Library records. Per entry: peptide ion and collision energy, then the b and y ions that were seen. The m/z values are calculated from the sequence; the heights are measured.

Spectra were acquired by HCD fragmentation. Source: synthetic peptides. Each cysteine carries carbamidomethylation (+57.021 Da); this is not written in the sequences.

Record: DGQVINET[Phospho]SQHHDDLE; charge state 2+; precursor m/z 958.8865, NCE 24
  301.114 | 490 b3
  400.183 | 639 b4
  513.267 | 220 b5
  628.257 | 120 y5
  756.352 | 210 b7
  759.299 | 270 y12²⁺
  765.316 | 130 y6
  771.304 | 110 b13²⁺
  808.833 | 260 y13²⁺
  828.818 | 450 b14²⁺
  885.360 | 639 b15²⁺
  901.373 | 999 y15²⁺
  980.407 | 150 y8
  1161.421 | 150 y9
  1290.463 | 120 y10
  1404.506 | 420 y11
  1517.590 | 190 y12

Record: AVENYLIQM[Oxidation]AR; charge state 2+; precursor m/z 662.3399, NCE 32
  171.113 | 579 b2
  175.119 | 110 y1
  246.156 | 140 y2
  300.155 | 130 b3
  317.671 | 20 y5²⁺
  393.191 | 210 y3
  414.198 | 120 b4
  455.744 | 20 y7²⁺
  521.250 | 809 y4
  577.262 | 220 b5
  634.334 | 999 y5
  690.346 | 40 b6
  747.418 | 849 y6
  910.482 | 330 y7
  1024.524 | 290 y8
  1078.524 | 10 b9
  1153.567 | 260 y9

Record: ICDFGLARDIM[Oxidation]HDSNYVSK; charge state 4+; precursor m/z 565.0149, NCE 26
  147.113 | 35 y1
  234.145 | 53 y2
  274.122 | 123 b2
  389.149 | 18 b3
  475.222 | 35 y8²⁺
  482.560 | 18 b12³⁺
  520.903 | 35 b13³⁺
  574.614 | 18 y15³⁺
  605.282 | 35 y10²⁺
  623.637 | 105 y16³⁺
  661.979 | 631 y17³⁺
  697.352 | 70 y6
  715.323 | 999 y18³⁺
  776.365 | 35 y13²⁺
  812.378 | 53 y7
  861.417 | 70 y15²⁺
  934.952 | 35 y16²⁺
  949.437 | 18 y8
  962.919 | 18 b16²⁺

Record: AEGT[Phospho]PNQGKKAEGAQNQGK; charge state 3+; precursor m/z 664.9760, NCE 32
  147.113 | 30 y1
  201.087 | 370 b2
  204.134 | 80 y2
  258.108 | 70 b3
  332.193 | 30 y3
  439.122 | 30 b4
  446.236 | 60 y4
  515.767 | 70 y10²⁺
  574.294 | 40 y5
  579.815 | 30 y11²⁺
  581.766 | 20 b11²⁺
  608.326 | 80 y12²⁺
  645.331 | 30 y6
  646.288 | 30 b12²⁺
  672.355 | 50 y13²⁺
  702.353 | 230 y7
  729.376 | 80 y14²⁺
  774.346 | 20 b15²⁺
  777.903 | 999 y15²⁺
  831.396 | 190 y8
  896.921 | 200 y17²⁺
  902.433 | 200 y9
  1030.528 | 60 y10
  1215.644 | 30 y12

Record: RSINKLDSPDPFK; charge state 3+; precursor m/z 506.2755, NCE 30
  147.113 | 340 y1
  244.140 | 40 b2
  294.181 | 80 y2
  300.185 | 200 b5²⁺
  302.160 | 170 y5²⁺
  345.676 | 40 y6²⁺
  356.727 | 100 b6²⁺
  357.224 | 440 b3
  391.234 | 999 y3
  414.240 | 80 b7²⁺
  457.756 | 70 b8²⁺
  471.267 | 220 b4
  506.261 | 839 y4
  523.779 | 30 y9²⁺
  563.796 | 80 b10²⁺
  599.362 | 240 b5
  603.314 | 450 y5
  612.323 | 30 b11²⁺
  637.343 | 30 y11²⁺
  690.346 | 480 y6
  712.446 | 90 b6
  805.373 | 569 y7
  827.473 | 100 b7
  914.505 | 70 b8
  918.457 | 190 y8

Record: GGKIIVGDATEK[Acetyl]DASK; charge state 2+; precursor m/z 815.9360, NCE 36
  147.113 | 60 y1
  234.145 | 90 y2
  243.145 | 440 b3
  305.182 | 120 y3
  356.229 | 999 b4
  420.209 | 150 y4
  469.313 | 240 b5
  568.382 | 100 b6
  590.314 | 260 y5
  719.357 | 90 y6
  820.405 | 150 y7
  891.442 | 180 y8
  1006.469 | 90 y9
  1063.490 | 430 y10
  1162.559 | 410 y11
  1275.643 | 250 y12
  1388.727 | 60 y13

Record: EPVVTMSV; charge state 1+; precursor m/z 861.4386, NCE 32
  205.118 | 649 y2
  227.103 | 350 b2
  326.171 | 999 b3
  336.159 | 350 y3
  425.239 | 799 b4
  437.206 | 175 y4
  526.287 | 624 b5
  536.275 | 150 y5
  657.328 | 200 b6
  744.360 | 75 b7

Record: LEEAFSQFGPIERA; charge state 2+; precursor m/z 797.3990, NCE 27
  243.134 | 649 b2
  246.156 | 120 y2
  372.177 | 380 b3
  375.199 | 200 y3
  443.214 | 320 b4
  488.283 | 10 y4
  576.296 | 30 y10²⁺
  585.336 | 380 y5
  590.282 | 120 b5
  642.357 | 909 y6
  676.336 | 50 y12²⁺
  677.314 | 50 b6
  740.857 | 20 y13²⁺
  752.875 | 10 b13²⁺
  789.425 | 699 y7
  805.373 | 80 b7
  917.484 | 370 y8
  952.441 | 90 b8
  1004.516 | 999 y9
  1009.463 | 30 b9
  1151.584 | 579 y10
  1219.599 | 10 b11
  1222.621 | 290 y11
  1351.664 | 220 y12
  1480.707 | 20 y13

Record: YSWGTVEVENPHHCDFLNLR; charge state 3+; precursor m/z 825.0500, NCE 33
  175.119 | 230 y1
  251.103 | 200 b2
  288.203 | 50 y2
  402.246 | 100 y3
  515.330 | 150 y4
  537.761 | 200 y8²⁺
  606.291 | 360 y9²⁺
  654.817 | 739 y10²⁺
  662.398 | 559 y5
  711.838 | 260 y11²⁺
  776.360 | 400 y12²⁺
  777.425 | 140 y6
  825.894 | 639 y13²⁺
  890.415 | 739 y14²⁺
  937.456 | 529 y7
  939.949 | 679 y15²⁺
  990.473 | 400 y16²⁺
  1018.984 | 999 y17²⁺
  1074.515 | 869 y8
  1112.024 | 220 y18²⁺
  1155.540 | 60 y19²⁺
  1211.574 | 250 y9
  1308.627 | 659 y10
  1422.670 | 150 y11
  1551.712 | 110 y12

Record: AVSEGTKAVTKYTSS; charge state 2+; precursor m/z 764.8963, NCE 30
  171.113 | 809 b2
  193.082 | 290 y2
  258.145 | 340 b3
  294.130 | 290 y3
  387.187 | 100 b4
  444.209 | 70 b5
  457.193 | 290 y4
  492.772 | 40 y9²⁺
  536.803 | 60 b11²⁺
  543.295 | 20 y10²⁺
  545.257 | 130 b6
  571.806 | 210 y11²⁺
  585.288 | 290 y5
  618.335 | 569 b12²⁺
  636.328 | 160 y12²⁺
  668.859 | 609 b13²⁺
  673.352 | 310 b7
  679.844 | 999 y13²⁺
  686.336 | 400 y6
  712.375 | 260 b14²⁺
  729.378 | 110 y14²⁺
  744.389 | 370 b8
  785.404 | 220 y7
  843.457 | 569 b9
  856.441 | 330 y8
  944.505 | 280 b10
  984.536 | 210 y9
  1072.600 | 330 b11
  1085.584 | 80 y10
  1142.605 | 210 y11
  1235.663 | 190 b12
  1271.648 | 80 y12
  1358.680 | 250 y13

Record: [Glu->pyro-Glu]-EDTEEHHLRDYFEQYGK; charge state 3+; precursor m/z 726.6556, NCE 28
  147.113 | 450 y1
  204.134 | 649 y2
  328.114 | 140 b3
  367.198 | 410 y3
  457.157 | 120 b4
  495.256 | 100 y4
  565.255 | 130 b9²⁺
  603.283 | 250 y9²⁺
  622.768 | 290 b10²⁺
  624.299 | 100 y5
  659.825 | 450 y10²⁺
  704.300 | 330 b11²⁺
  723.258 | 340 b6
  728.354 | 849 y11²⁺
  771.367 | 80 y6
  777.834 | 230 b12²⁺
  796.884 | 609 y12²⁺
  842.355 | 589 b13²⁺
  860.317 | 170 b7
  861.405 | 240 y13²⁺
  906.385 | 999 b14²⁺
  925.926 | 80 y14²⁺
  934.430 | 120 y7
  973.401 | 100 b8
  987.916 | 180 b15²⁺
  1016.427 | 330 b16²⁺

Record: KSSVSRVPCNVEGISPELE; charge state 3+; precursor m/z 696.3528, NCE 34
  148.060 | 859 y1
  216.134 | 60 b2
  261.145 | 859 y2
  303.166 | 20 b3
  402.235 | 30 b4
  487.240 | 460 y4
  558.285 | 270 b10²⁺
  574.272 | 90 y5
  607.819 | 310 b11²⁺
  645.368 | 110 b6
  672.340 | 430 b12²⁺
  687.356 | 70 y6
  700.851 | 999 b13²⁺
  744.436 | 330 b7
  757.393 | 559 b14²⁺
  800.909 | 529 b15²⁺
  849.436 | 70 b16²⁺
  913.957 | 230 b17²⁺
  1115.563 | 70 b10
  1214.631 | 60 b11
  1343.674 | 50 b12
  1400.695 | 70 b13

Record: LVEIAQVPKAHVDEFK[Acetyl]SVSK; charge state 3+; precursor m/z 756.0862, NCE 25
  147.113 | 80 y1
  213.160 | 310 b2
  234.145 | 20 y2
  342.202 | 300 b3
  420.245 | 20 y4
  455.286 | 100 b4
  526.324 | 40 b5
  593.851 | 30 b11²⁺
  609.312 | 20 y10²⁺
  654.382 | 20 b6
  737.419 | 80 y6
  753.451 | 60 b7
  757.404 | 619 y13²⁺
  806.938 | 270 y14²⁺
  870.968 | 360 y15²⁺
  906.486 | 929 y16²⁺
  963.028 | 509 y17²⁺
  981.489 | 100 y8
  1027.549 | 999 y18²⁺
  1077.084 | 100 y19²⁺
  1080.557 | 70 y9
  1513.801 | 70 y13